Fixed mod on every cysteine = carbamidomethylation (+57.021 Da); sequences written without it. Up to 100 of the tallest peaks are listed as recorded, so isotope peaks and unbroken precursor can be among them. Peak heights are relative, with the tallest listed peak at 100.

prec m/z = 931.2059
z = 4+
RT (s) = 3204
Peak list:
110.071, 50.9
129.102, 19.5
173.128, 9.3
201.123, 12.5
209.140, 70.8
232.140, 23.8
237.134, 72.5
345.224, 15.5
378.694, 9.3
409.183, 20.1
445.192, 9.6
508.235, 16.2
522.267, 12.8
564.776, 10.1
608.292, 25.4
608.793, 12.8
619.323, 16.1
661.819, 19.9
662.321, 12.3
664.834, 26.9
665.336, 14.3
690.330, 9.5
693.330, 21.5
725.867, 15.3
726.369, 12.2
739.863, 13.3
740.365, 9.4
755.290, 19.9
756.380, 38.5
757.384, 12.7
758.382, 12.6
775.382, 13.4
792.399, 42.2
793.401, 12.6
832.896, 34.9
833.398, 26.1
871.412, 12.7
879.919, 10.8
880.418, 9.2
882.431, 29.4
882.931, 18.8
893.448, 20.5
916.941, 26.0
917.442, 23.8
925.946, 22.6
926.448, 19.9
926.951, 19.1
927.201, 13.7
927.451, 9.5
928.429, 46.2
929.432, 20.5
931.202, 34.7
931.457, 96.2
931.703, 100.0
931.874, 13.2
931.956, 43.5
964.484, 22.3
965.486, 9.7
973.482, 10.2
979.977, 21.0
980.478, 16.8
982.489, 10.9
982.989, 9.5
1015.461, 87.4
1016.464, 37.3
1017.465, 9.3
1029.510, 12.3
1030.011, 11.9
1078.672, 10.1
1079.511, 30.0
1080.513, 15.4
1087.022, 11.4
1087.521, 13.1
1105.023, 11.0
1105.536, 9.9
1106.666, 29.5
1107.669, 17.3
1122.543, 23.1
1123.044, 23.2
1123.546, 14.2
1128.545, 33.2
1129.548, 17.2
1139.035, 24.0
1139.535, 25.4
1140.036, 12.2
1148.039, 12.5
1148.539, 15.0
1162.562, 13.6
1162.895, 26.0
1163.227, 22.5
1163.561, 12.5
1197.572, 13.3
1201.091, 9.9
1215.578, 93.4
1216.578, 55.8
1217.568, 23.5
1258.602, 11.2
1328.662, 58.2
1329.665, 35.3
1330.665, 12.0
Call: unassigned

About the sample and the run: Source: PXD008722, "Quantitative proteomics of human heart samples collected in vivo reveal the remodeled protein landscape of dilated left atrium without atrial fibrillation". The material is from Homo sapiens. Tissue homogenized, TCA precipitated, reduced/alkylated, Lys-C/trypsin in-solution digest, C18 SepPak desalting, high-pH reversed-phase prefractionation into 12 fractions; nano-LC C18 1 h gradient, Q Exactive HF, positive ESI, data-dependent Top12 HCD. Sample conditions: material: right atrium biopsy; clinical group: mitral valve regurgitation; fraction: 10. The enzyme used for digestion was trypsin. MS/MS fragmentation: HCD.